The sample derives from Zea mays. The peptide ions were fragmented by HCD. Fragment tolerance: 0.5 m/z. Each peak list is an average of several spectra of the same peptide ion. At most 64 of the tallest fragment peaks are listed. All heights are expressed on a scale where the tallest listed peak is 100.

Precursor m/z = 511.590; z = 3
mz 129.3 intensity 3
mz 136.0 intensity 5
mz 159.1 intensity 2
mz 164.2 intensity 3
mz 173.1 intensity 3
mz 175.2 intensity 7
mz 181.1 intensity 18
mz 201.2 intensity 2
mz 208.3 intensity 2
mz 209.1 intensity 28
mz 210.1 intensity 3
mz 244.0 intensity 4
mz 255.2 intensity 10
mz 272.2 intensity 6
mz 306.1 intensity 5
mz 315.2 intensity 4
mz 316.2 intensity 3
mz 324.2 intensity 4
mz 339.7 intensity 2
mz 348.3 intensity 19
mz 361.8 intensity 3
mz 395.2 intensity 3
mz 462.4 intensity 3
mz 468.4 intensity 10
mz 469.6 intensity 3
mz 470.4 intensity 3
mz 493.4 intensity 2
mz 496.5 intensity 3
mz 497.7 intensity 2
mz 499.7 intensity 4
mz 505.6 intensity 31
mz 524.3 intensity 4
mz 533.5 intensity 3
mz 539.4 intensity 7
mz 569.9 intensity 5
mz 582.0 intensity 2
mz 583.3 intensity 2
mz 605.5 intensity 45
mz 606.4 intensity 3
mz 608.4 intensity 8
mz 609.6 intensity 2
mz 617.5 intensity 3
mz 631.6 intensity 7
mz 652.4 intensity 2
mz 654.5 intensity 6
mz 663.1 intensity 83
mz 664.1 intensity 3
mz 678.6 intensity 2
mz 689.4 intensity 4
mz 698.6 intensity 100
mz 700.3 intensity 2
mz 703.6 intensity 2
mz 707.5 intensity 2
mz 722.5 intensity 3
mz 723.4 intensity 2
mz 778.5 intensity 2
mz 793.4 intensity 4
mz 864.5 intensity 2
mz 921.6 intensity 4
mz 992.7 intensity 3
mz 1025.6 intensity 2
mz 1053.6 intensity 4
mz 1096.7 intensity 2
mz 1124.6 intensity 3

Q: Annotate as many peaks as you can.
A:
y1 +R	175.2
y2 +P	272.2
y4 +PV	468.4
y5 +A	539.4
y6^2 +R	348.3
y10^2	505.6
y11^2 +E	569.9
y12^2 +A	605.5
y13^2 +D	663.1
y14^2 +A	698.6
b2 +HA	209.1
b3 +D	324.2
b4 +A	395.2
b7 +EAG	652.4
b11^2	533.5
b12^2 +P	582.0
b13^2 +V	631.6
y2-NH3	255.2
y9-NH3	921.6
b3-H2O	306.1
a2	181.1

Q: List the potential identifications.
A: HADAEAGADRAPVPR 0.99

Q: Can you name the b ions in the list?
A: b2, b3, b4, b7, b11, b12 and b13.

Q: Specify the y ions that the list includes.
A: y1, y2, y4, y5, y6, y10, y11, y12, y13 and y14.

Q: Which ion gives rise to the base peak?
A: Identity of m/z 698.6: y14^2 - the last 14 residues (ADAEAGADRAPVPR), charge 2+.

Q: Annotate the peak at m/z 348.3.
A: m/z 348.3 is identified as y6^2, representing the last 6 residues (RAPVPR), charge 2+.